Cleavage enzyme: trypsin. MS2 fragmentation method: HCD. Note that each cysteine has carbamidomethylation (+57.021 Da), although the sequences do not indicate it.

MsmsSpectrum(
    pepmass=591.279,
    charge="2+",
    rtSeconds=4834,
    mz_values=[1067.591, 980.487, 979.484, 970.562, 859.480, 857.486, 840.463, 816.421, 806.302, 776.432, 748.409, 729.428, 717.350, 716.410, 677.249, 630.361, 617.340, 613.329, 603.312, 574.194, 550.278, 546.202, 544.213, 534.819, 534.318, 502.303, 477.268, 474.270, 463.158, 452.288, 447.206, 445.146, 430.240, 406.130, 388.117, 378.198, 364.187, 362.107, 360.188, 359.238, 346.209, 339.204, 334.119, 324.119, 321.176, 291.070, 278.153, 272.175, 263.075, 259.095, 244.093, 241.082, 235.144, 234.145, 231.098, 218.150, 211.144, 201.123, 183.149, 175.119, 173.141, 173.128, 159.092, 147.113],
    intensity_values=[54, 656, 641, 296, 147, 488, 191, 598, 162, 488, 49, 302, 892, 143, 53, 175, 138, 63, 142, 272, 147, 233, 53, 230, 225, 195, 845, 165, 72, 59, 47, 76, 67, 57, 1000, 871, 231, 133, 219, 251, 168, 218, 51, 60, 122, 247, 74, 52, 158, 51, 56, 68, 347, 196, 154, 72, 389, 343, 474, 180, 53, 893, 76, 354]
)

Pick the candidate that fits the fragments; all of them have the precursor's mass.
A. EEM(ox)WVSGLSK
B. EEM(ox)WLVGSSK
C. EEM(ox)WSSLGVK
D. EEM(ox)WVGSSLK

B.

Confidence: secure
Peak assignments: y1 (147.113), immonium W (159.092), a2 (231.098), y2 (234.145), b2-H2O (241.082), b2 (259.095), y3 (321.176), y4-H2O (360.188), y4 (378.198), b3-H2O (388.117), b3 (406.130), internal-M(ox)WL (447.206), y5 (477.268), b4-H2O (574.194), y7 (776.432)
Likely co-fragmented peptide: SLYVNEDLAR [z=2] - y1 (175.119), b2 (201.123), y3 (359.238), b3 (364.187), y4 (474.270), y5 (603.312), y6 (717.350), y7 (816.421), y8 (979.484)